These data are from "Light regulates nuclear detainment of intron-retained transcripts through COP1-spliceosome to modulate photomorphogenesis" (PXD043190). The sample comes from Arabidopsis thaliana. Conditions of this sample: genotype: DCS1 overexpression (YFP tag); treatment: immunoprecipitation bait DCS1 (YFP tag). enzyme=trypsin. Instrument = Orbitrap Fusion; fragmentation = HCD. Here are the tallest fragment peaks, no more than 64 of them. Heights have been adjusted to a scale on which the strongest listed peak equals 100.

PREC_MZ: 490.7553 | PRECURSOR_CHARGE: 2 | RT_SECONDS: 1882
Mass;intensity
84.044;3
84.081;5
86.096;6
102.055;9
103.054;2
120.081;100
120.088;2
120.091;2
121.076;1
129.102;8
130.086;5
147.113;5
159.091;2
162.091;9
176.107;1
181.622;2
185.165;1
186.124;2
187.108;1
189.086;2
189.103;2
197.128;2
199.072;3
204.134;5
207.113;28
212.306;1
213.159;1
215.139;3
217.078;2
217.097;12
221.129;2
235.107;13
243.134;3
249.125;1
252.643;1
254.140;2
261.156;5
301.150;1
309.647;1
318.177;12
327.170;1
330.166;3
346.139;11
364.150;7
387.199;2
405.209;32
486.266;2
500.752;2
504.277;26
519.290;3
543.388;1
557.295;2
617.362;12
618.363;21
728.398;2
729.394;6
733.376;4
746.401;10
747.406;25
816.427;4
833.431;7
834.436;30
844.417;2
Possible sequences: {"FSEIVSGGGK": "almost certain"}
Mods: none
Molecular formula: C43H69N11O15
Monoisotopic mass: 979.4975 Da
Precursor mass error: -1.4 ppm
Matched intensity: 71%
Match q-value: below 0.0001
Measured neutral mass: 979.496 Da
Residues the ladder does not order: none
What each peak is: 120.08 is Imm-F; 405.21 is y5; 207.11 is a2; 504.28 is y6; 235.11 is b2; 217.10 is b2-H2O; 318.18 is y4; 617.36 is y7; 346.14 is b3-H2O; 746.40 is y8; 102.06 is Imm-E; 129.10 is y1-H2O; 364.15 is b3; 833.43 is y9; 86.10 is Imm-L/I; 147.11 is y1; 130.09 is y1-NH3; 261.16 is y3; 84.08 is Imm-K-NH3; 204.13 is y2; 84.04 is Imm-E-H2O; 330.17 is int. SEI; 215.14 is int. EI-CO; 243.13 is int. EI; 186.12 is y2-H2O; 728.40 is y8-H2O; 486.27 is y6-H2O; 387.20 is y5-H2O; 187.11 is y2-NH3; 213.16 is int. IV; 185.17 is int. IV-CO; 252.64 is y6++; 301.15 is y4-NH3